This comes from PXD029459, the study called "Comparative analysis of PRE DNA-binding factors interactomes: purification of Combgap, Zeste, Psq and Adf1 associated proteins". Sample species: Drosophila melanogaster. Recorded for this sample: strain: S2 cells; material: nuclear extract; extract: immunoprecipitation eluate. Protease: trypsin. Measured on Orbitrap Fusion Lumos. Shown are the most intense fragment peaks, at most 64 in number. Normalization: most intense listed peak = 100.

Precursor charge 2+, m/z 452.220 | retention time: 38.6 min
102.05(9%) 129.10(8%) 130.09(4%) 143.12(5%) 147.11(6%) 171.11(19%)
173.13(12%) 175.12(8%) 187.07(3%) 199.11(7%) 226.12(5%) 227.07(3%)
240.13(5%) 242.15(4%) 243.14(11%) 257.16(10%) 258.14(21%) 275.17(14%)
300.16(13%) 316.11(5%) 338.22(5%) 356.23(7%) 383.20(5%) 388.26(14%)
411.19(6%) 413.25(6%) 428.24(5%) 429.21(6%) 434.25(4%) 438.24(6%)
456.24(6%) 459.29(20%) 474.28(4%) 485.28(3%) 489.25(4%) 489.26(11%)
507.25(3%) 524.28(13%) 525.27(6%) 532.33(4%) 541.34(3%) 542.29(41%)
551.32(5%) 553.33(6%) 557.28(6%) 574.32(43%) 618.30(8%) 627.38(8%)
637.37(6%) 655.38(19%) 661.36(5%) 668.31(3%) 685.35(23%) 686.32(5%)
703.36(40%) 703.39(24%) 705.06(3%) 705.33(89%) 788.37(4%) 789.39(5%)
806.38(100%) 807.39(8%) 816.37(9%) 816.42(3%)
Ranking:
#1 TPSPSMQR (moderate, 75%)
Assignments: 175.12 (y1), 618.30 (y5), 705.33 (y6), 199.11 (b2), 383.20 (b4), 171.11 (a2), 258.14 (a3)